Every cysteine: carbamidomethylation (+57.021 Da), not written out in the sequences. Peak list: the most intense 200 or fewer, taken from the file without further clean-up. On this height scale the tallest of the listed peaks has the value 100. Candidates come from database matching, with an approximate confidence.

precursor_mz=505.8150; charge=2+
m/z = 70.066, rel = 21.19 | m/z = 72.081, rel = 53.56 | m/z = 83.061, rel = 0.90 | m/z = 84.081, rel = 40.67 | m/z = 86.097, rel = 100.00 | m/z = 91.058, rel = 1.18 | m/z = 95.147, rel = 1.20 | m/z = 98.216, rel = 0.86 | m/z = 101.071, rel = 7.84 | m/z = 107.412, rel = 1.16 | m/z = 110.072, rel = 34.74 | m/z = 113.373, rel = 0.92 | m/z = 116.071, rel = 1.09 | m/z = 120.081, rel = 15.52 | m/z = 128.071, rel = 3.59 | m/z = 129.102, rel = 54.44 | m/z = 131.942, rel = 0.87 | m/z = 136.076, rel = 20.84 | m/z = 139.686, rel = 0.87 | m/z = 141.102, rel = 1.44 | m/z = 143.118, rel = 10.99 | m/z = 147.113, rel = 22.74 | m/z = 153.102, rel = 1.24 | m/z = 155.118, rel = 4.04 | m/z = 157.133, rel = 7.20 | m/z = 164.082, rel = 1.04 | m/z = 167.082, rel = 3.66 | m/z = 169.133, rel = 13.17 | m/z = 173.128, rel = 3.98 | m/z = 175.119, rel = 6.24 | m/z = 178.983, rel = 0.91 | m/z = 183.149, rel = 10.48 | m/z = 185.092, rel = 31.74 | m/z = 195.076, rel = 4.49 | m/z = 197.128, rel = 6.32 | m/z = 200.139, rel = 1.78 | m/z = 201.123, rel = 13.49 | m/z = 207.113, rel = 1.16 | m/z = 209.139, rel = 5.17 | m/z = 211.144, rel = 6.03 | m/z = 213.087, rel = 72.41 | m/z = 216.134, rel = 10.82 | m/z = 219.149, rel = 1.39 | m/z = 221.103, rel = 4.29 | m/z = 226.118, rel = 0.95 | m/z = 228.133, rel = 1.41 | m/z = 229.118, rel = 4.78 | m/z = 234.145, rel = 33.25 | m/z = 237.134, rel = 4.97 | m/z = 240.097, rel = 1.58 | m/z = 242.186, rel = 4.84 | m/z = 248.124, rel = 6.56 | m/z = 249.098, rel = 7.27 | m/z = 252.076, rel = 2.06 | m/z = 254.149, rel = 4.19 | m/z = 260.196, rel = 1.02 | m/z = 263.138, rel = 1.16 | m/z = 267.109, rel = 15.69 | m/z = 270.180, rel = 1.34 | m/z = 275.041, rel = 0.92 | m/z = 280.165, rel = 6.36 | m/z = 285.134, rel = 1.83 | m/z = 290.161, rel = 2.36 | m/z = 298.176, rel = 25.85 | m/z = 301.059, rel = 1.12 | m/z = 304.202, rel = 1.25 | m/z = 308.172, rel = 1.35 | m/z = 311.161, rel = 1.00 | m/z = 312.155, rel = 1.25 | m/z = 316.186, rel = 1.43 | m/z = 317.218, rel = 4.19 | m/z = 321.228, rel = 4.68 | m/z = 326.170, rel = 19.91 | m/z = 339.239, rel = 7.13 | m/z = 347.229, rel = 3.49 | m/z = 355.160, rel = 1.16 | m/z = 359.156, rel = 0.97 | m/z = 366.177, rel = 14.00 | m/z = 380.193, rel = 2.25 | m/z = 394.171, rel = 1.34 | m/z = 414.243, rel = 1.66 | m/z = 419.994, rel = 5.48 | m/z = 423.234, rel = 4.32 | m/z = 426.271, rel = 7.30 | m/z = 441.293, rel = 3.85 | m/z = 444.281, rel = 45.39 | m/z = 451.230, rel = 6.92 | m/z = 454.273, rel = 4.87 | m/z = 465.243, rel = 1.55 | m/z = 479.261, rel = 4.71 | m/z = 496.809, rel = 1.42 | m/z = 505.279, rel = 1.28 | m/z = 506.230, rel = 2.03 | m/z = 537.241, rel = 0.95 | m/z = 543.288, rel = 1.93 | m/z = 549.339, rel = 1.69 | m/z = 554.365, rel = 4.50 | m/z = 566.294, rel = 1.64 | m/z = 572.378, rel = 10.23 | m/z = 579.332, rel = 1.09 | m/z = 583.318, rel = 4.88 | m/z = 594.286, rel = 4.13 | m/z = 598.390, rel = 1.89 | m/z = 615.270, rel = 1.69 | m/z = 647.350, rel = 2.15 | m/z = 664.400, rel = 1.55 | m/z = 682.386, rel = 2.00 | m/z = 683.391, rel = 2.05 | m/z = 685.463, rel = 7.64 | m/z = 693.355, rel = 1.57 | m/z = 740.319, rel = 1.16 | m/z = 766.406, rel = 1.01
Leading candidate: DLPIAQLIK 0.95
Elemental formula: C47H83N11O13
Calculated mass: 1009.6172 Da
Mass error: -1.7 ppm
Bonds covered: 5 of 8
Protein's organism: Saccharomyces cerevisiae
Peak labels:
  147.113 y1
  260.196 y2
  572.378 y5
  685.463 y6
  229.118 b2
  326.170 b3
  129.102 y1-H2O
  242.186 y2-H2O
  201.123 a2
  298.176 a3
  496.809 precursor-H2O(2+)
  426.271 internal IAQL
  70.066 P immonium
  84.081 K-NH3 immonium
  86.097 L/I immonium
  101.071 Q immonium

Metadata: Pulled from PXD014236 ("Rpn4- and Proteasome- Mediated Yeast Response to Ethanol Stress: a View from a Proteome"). Origin (species): Saccharomyces cerevisiae. The sample: medium: YPD. The peptides come from proteins digested with trypsin. These spectra were measured on Q Exactive HF.